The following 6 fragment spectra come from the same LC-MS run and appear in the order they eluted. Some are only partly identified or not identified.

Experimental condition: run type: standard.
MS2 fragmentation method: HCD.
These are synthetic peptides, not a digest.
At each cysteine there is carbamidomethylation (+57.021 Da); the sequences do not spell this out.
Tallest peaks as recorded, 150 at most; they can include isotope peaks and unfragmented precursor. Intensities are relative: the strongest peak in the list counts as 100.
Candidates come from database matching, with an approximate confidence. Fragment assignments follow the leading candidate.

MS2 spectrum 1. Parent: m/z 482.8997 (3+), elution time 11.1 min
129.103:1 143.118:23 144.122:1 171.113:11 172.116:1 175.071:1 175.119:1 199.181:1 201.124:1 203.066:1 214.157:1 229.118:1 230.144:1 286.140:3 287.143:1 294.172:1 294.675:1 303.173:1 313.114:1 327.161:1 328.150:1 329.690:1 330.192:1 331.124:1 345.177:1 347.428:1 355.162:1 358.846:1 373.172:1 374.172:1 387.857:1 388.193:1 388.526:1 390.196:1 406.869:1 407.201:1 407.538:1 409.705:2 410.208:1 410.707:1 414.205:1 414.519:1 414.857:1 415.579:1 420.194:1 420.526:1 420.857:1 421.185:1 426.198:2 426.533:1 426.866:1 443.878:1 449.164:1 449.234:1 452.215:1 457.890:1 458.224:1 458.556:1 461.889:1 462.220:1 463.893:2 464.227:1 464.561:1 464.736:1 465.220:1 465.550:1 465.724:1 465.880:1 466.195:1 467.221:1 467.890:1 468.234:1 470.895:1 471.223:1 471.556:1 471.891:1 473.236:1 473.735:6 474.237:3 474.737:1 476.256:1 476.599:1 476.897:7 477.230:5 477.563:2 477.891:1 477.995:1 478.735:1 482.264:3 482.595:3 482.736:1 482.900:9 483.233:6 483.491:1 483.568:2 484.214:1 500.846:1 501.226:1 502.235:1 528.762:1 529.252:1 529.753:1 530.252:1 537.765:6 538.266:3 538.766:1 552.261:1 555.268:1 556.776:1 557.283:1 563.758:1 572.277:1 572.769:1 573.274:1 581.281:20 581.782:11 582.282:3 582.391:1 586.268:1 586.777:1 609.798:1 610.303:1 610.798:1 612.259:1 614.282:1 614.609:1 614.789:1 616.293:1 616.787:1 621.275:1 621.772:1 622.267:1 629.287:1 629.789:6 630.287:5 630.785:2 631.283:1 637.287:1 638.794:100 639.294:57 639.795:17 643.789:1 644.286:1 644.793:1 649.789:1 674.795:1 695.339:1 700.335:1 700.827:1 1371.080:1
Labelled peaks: 175.119 = y1 +R, 230.144 = y3++ +RQ, 294.172 = y4++ +Q, 329.690 = y5++ +A, 409.705 = y6++ +C, 473.735 = y7++ +Q, 537.765 = y8++ +Q, 581.281 = y9++ +S, 387.857 = y9+++, 638.794 = y10++ +D, 426.198 = y10+++, 695.339 = y11++ +L, 463.893 = y11+++, 171.113 = b2 +GL, 286.140 = b3 +D, 373.172 = b4 +S, 501.226 = b5 +Q, 629.287 = b6 +Q, 465.220 = y7-NH3++, 529.252 = y8-NH3++, 572.277 = y9-H2O++, 629.789 = y10-H2O++, 355.162 = b4-H2O, 612.259 = b6-NH3, 563.758 = b10-H2O++, 143.118 = a2, 345.177 = a4, 473.236 = a5, 476.897 = p-H2O+++, 482.900 = p+++, 175.071 = int. DS-CO, 201.124 = int. LD-CO, 203.066 = int. DS, 229.118 = int. LD, 313.114 = int. DSQ-H2O, 331.124 = int. DSQ, 144.122 = a2 13C, 172.116 = b2 13C, 287.143 = b3 13C, 294.675 = y4++ 13C, 330.192 = y5++ 13C, 374.172 = b4 13C, 388.193 = y9+++ 13C, 388.526 = y9+++ 13C2, 410.208 = y6++ 13C, 410.707 = y6++ 13C2, 426.533 = y10+++ 13C, 426.866 = y10+++ 13C2, 464.227 = y11+++ 13C, 464.561 = y11+++ 13C2, 465.724 = y7-NH3++ 13C, 474.237 = y7++ 13C, 474.737 = y7++ 13C2, 477.230 = p-H2O+++ 13C, 477.563 = p-H2O+++ 13C2, 483.233 = p+++ 13C, 483.568 = p+++ 13C2, 529.753 = y8-NH3++ 13C, 530.252 = y8-NH3++ 13C2, 538.266 = y8++ 13C, 538.766 = y8++ 13C2, 581.782 = y9++ 13C, 582.282 = y9++ 13C2, 630.287 = y10-H2O++ 13C, 630.785 = y10-H2O++ 13C2, 631.283 = y10-H2O++ 13C3, 639.294 = y10++ 13C, 639.795 = y10++ 13C2
First choice: GLDSQQCAQRQR (90%)
Chemical formula: C55H95N23O21S; Calculated monoisotopic mass: 1445.6794 Da; Error: -1.4 ppm

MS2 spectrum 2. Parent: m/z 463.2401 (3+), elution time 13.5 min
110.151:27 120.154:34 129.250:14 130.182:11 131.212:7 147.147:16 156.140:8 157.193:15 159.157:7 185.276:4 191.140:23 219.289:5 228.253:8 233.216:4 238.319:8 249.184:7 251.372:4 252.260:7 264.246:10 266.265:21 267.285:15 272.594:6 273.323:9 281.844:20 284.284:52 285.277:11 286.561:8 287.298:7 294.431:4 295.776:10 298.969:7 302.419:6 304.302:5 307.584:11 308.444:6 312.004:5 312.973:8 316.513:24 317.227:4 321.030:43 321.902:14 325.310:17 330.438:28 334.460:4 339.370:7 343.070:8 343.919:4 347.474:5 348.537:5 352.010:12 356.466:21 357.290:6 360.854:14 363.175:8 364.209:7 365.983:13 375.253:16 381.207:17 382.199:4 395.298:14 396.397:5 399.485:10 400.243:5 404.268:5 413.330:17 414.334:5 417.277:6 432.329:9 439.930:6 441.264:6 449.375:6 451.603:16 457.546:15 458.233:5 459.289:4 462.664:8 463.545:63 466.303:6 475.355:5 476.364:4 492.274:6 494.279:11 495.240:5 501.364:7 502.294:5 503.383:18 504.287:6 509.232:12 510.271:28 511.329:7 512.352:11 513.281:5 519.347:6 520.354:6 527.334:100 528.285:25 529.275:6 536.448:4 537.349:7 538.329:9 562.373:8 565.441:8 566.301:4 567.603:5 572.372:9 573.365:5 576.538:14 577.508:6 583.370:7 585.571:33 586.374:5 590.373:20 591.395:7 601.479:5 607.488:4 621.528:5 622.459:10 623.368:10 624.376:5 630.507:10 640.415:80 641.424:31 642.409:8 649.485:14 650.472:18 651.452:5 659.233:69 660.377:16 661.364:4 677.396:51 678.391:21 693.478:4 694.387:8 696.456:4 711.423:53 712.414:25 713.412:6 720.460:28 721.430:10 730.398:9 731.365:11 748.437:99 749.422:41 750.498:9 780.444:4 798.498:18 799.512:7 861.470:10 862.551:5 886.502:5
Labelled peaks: 861.470 = b8
First choice: AFRQSSALNEHK (60%)

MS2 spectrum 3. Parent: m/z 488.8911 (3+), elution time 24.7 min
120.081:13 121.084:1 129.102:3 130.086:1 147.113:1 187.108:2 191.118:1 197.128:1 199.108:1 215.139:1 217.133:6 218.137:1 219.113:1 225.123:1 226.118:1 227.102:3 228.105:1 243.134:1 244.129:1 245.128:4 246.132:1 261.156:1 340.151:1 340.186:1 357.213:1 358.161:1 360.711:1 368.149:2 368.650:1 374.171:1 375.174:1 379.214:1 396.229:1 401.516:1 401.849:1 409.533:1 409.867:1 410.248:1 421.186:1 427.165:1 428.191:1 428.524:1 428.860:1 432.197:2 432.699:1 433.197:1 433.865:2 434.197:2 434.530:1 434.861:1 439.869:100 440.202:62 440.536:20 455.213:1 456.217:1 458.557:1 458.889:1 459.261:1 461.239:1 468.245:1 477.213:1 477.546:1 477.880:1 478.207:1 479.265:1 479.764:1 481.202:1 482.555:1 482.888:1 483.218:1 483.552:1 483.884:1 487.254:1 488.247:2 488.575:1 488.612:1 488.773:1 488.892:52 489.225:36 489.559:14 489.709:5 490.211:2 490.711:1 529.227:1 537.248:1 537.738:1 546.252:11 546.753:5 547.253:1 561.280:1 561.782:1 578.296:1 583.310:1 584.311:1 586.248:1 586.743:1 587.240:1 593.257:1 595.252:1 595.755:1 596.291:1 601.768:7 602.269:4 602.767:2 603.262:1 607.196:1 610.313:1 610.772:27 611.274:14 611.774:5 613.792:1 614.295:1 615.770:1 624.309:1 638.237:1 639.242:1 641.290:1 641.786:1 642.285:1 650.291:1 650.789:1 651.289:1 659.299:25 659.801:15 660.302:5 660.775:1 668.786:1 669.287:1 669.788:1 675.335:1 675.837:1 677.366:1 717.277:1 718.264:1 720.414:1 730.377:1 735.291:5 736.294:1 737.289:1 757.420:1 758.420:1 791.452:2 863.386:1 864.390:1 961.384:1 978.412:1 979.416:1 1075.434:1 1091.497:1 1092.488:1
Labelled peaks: 147.113 = y1 +K, 261.156 = y2 +N, 421.186 = y3 +C, 478.207 = y4 +G, 638.237 = y5 +C, 735.291 = y6 +P, 368.149 = y6++, 863.386 = y7 +K, 432.197 = y7++, 978.412 = y8 +D, 1091.497 = y9 +I, 546.252 = y9++, 610.772 = y10++ +E, 659.299 = y11++ +P, 439.869 = y11+++, 245.128 = b2 +FP, 374.171 = b3 +E, 487.254 = b4 +I, 730.377 = b6 +DK, 129.102 = y1-H2O, 130.086 = y1-NH3, 244.129 = y2-NH3, 718.264 = y6-NH3, 961.384 = y8-NH3, 481.202 = y8-NH3++, 537.248 = y9-H2O++, 537.738 = y9-NH3++, 601.768 = y10-H2O++, 650.291 = y11-H2O++, 650.789 = y11-NH3++, 217.133 = a2, 459.261 = a4, 482.888 = p-H2O+++, 483.218 = p-NH3+++, 488.892 = p+++, 199.108 = int. PE-CO, 215.139 = int. EI-CO, 225.123 = int. EI-H2O, 227.102 = int. PE, 243.134 = int. EI, 340.151 = int. EID-H2O, 340.186 = int. PEI, 357.213 = int. IDK, 358.161 = int. EID, 455.213 = int. PEID, 583.310 = int. PEIDK, 120.081 = imm F, 121.084 = imm F 13C, 218.137 = a2 13C, 228.105 = int. PE 13C, 246.132 = b2 13C, 368.650 = y6++ 13C, 375.174 = b3 13C, 432.699 = y7++ 13C, 433.197 = y7++ 13C2, 440.202 = y11+++ 13C, 440.536 = y11+++ 13C2, 456.217 = int. PEID 13C, 483.552 = p-NH3+++ 13C, 483.884 = p-NH3+++ 13C2, 489.225 = p+++ 13C, 489.559 = p+++ 13C2, 546.753 = y9++ 13C, 547.253 = y9++ 13C2, 584.311 = int. PEIDK 13C, 602.269 = y10-H2O++ 13C, 602.767 = y10-H2O++ 13C2, 611.274 = y10++ 13C, 611.774 = y10++ 13C2, 639.242 = y5 13C, 651.289 = y11-NH3++ 13C, 659.801 = y11++ 13C, 660.302 = y11++ 13C2, 736.294 = y6 13C, 864.390 = y7 13C, 979.416 = y8 13C
First choice: FPEIDKPCGCNK (90%)
Chemical formula: C62H97N17O20S2; Calculated monoisotopic mass: 1463.6537 Da; Error: -1.5 ppm

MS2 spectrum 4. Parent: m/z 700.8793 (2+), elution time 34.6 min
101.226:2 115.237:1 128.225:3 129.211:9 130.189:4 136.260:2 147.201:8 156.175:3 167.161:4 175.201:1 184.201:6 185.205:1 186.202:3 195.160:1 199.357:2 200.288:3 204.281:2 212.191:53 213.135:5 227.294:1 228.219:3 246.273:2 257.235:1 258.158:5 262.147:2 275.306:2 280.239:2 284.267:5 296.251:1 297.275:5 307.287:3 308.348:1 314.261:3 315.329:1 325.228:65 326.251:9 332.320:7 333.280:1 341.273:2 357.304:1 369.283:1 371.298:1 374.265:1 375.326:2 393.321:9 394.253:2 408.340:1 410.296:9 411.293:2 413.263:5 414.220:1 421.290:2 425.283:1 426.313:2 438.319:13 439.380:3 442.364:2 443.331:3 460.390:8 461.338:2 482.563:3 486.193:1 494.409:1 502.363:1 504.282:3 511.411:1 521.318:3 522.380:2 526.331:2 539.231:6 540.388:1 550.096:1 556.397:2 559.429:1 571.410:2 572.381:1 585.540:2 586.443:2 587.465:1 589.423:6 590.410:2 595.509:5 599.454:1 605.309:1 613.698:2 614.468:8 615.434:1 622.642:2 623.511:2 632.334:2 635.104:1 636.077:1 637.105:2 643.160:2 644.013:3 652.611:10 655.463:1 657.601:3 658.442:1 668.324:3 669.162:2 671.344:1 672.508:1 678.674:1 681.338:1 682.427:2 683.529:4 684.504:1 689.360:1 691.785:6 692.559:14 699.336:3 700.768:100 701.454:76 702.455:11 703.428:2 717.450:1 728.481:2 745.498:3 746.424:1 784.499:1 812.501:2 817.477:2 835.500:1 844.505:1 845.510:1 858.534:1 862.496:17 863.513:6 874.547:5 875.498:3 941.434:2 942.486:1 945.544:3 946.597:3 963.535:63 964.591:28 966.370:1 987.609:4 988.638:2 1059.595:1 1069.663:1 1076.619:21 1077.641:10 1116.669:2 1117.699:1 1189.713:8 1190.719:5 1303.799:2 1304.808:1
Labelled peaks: 521.318 = b5-H2O, 681.338 = b6-H2O
First choice: PNLITCLEQGKK (60%)

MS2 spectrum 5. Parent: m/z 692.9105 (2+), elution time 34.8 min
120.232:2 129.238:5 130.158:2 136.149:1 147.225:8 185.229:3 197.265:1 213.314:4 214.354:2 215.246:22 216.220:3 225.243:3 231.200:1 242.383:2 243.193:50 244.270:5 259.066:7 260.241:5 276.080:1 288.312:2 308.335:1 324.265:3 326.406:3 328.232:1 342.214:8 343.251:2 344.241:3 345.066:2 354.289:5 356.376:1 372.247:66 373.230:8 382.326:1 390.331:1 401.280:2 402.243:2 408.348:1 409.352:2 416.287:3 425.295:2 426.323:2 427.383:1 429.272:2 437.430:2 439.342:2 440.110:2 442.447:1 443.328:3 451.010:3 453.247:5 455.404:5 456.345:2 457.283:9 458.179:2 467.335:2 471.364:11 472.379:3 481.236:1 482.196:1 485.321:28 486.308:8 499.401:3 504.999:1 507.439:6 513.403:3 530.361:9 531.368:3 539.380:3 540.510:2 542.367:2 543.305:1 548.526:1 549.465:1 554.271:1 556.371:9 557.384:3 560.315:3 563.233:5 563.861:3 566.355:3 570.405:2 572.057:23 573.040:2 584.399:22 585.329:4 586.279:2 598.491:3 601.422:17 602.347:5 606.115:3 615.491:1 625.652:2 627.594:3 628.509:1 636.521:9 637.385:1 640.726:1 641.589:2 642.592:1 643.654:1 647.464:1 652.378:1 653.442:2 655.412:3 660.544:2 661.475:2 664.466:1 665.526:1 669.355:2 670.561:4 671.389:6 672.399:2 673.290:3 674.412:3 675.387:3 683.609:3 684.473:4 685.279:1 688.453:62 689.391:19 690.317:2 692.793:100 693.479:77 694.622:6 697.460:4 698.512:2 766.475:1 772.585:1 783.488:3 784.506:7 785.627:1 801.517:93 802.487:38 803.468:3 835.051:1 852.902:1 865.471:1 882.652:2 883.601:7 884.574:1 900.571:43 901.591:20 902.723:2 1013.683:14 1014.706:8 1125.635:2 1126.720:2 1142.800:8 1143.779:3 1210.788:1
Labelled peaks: 900.571 = y8, 1125.635 = b10, 671.389 = y6-NH3, 783.488 = y7-H2O, 672.399 = y6-NH3 13C
First choice: LEELVLSANRIK (60%)

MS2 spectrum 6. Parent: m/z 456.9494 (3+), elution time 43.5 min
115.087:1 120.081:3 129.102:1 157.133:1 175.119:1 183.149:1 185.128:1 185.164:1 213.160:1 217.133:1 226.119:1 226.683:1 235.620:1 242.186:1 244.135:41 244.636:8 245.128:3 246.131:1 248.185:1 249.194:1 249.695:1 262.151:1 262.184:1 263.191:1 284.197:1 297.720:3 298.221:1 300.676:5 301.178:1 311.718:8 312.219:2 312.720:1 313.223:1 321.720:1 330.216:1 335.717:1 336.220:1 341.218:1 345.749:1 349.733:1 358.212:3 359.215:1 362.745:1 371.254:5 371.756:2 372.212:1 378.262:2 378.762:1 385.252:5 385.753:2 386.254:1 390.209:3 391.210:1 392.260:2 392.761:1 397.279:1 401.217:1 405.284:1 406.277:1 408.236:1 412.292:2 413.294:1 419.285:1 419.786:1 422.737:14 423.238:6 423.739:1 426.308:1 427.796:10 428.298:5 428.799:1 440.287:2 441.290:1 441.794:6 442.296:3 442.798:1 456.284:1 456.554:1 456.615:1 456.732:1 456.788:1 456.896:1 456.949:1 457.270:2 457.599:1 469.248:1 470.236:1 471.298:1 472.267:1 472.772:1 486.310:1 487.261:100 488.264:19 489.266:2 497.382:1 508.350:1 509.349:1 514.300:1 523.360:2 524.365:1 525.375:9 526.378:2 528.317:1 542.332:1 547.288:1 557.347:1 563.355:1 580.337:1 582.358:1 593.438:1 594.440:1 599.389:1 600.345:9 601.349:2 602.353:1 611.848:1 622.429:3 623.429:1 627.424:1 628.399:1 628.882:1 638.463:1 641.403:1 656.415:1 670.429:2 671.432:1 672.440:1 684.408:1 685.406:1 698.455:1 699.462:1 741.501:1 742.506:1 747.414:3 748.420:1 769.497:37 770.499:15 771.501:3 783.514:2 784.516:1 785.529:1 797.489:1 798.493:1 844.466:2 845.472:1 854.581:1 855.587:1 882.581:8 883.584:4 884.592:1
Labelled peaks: 175.119 = y1 +R, 262.151 = y2 +S, 390.209 = y3 +Q, 487.261 = y4 +P, 244.135 = y4++, 600.345 = y5 +L, 300.676 = y5++, 747.414 = y6 +F, 844.466 = y7 +P, 422.737 = y7++, 472.267 = y8++ +V, 242.186 = b2 +LK, 426.308 = b4 +AL, 525.375 = b5 +V, 263.191 = b5++, 622.429 = b6 +P, 311.718 = b6++, 769.497 = b7 +F, 385.252 = b7++, 882.581 = b8 +L, 441.794 = b8++, 469.248 = y4-H2O, 470.236 = y4-NH3, 235.620 = y4-NH3++, 508.350 = b5-NH3, 497.382 = a5, 741.501 = a7, 854.581 = a8, 456.949 = p+++, 157.133 = int. AL-CO, 185.128 = int. AL, 185.164 = int. LV-CO, 213.160 = int. LV, 217.133 = int. PF-CO, 226.119 = int. PQ, 245.128 = int. PF, 284.197 = int. ALV, 313.223 = int. KAL, 358.212 = int. PFL, 412.292 = int. KALV, 120.081 = imm F, 244.636 = y4++ 13C, 246.131 = int. PF 13C, 301.178 = y5++ 13C, 312.219 = b6++ 13C, 312.720 = b6++ 13C2, 359.215 = int. PFL 13C, 385.753 = b7++ 13C, 386.254 = b7++ 13C2, 391.210 = y3 13C, 413.294 = int. KALV 13C, 423.238 = y7++ 13C, 423.739 = y7++ 13C2, 442.296 = b8++ 13C, 442.798 = b8++ 13C2, 472.772 = y8++ 13C, 488.264 = y4 13C, 489.266 = y4 13C2, 526.378 = b5 13C, 601.349 = y5 13C, 602.353 = y5 13C2, 623.429 = b6 13C, 742.506 = a7 13C, 748.420 = y6 13C, 770.499 = b7 13C, 771.501 = b7 13C2, 845.472 = y7 13C, 855.587 = a8 13C, 883.584 = b8 13C, 884.592 = b8 13C2
First choice: LKALVPFLPQSR (99%)
Chemical formula: C65H109N17O15; Calculated monoisotopic mass: 1367.8289 Da; Error: -1.8 ppm